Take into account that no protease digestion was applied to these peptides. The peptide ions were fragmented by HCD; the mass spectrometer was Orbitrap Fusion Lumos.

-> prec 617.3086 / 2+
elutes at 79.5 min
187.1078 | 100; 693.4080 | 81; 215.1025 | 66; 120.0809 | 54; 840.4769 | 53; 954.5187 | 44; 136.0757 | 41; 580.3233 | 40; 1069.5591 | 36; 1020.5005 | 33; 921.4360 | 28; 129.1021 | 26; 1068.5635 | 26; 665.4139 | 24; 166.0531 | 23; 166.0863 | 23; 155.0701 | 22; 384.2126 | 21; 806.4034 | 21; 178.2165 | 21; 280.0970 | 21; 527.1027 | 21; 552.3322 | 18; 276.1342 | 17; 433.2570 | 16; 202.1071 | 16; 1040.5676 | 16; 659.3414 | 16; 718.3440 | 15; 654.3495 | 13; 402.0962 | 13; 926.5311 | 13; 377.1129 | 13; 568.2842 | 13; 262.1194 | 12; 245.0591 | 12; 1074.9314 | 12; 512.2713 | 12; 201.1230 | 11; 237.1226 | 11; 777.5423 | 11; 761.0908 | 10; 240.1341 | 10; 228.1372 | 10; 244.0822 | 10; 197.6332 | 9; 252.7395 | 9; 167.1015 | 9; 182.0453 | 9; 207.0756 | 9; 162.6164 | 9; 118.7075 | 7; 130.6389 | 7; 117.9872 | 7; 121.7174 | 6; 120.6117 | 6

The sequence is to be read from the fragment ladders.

The precursor sits at m/z 617.3086 with charge 2+, so the neutral mass is 1232.603 Da.

From a start of one proton (1.007), the b ions read from the N-terminal end:
b? 433.2570: +432.2497 = a gap that this step does not resolve
b? 580.3233: +147.0663 = F
b? 693.4080: +113.0847 = L/I
b? 840.4769: +147.0689 = F
b? 954.5187: +114.0418 = N
b? 1068.5635: +114.0448 = N
The last b ion falls 147.04 short of MH+ minus water, which corresponds to M(+15.99)

From these steps alone: <gap 432.2497>FLFNNM(ox). L stands for leucine or isoleucine, which have the same mass.

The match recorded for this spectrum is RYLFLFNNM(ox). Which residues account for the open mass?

Gap 432.2497 -> RYL (432.249)
The peptide's calculated mass is 1232.601 Da.

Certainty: very strong
Annotated peaks:
120.0809  immonium F
136.0757  immonium Y
166.0531  y(1)
280.0970  y(2)
377.1129  y(3)-NH3
433.2570  b(3)
552.3322  a(4)
580.3233  b(4)
665.4139  a(5)
693.4080  b(5)
840.4769  b(6)
926.5311  a(7)
954.5187  b(7)
1040.5676  a(8)
1068.5635  b(8)